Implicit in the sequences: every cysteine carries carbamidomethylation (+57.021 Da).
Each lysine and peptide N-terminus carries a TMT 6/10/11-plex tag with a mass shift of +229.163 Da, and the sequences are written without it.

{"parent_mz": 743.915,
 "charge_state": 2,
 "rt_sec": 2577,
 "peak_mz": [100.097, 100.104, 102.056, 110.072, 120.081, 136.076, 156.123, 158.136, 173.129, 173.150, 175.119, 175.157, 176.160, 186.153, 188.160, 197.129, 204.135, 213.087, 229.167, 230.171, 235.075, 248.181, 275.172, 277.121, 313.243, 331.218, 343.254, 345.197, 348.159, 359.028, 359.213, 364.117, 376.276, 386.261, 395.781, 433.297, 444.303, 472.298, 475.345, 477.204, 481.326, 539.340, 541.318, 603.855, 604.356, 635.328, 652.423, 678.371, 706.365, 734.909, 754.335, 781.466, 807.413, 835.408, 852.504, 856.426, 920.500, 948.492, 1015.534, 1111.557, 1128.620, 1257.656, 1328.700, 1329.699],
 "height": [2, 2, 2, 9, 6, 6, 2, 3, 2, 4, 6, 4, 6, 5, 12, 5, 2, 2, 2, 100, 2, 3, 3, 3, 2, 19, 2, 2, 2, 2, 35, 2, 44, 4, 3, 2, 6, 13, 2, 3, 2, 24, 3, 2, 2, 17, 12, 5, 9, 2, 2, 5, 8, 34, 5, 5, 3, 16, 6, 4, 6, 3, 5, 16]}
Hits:
1. EIM(diox)AEIYK [0.90]
Modifications: dioxidation on M3; Molecular formula: C61[13C]8H113N11[15N]2O20S; Matched intensity: 74%; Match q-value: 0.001; Protein match: Cathepsin B (Ctsb, P10605); Protein positions: 238-245; Stretches of unproven order: none
Fragment matches: 102.056 = imm(E), 136.076 = imm(Y), 230.171 = tag ion, 235.075 = M(diox)A internal, 277.121 = IM(diox) internal, 331.218 = a1, 348.159 = IM(diox)A internal, 359.213 = b1, 364.117 = M(diox)AE internal, 376.276 = y1, 444.303 = a2, 472.298 = b2, 477.204 = IM(diox)AE internal, 539.340 = y2, 635.328 = b3, 652.423 = y3, 678.371 = a4, 706.365 = b4, 734.909 = precursor-H2O^2, 781.466 = y4, 807.413 = a5, 835.408 = b5, 852.504 = y5, 920.500 = a6, 948.492 = b6, 1015.534 = y6, 1111.557 = b7, 1128.620 = y7

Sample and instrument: Biological source: Mus musculus. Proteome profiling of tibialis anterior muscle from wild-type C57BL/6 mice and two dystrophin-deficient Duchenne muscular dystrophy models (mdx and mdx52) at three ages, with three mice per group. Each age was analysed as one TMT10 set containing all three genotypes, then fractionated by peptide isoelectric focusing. The sample: strain: C57BL/6 background; material: tibialis anterior muscle; health: mixed: healthy and Duchenne muscular dystrophy models; time: 16 weeks of age; multiplexed genotypes: wild type, mdx, mdx52 (3 mice each); fraction: IEF fraction 47. The sample was digested using trypsin. Spectra were recorded on Q Exactive using HCD fragmentation.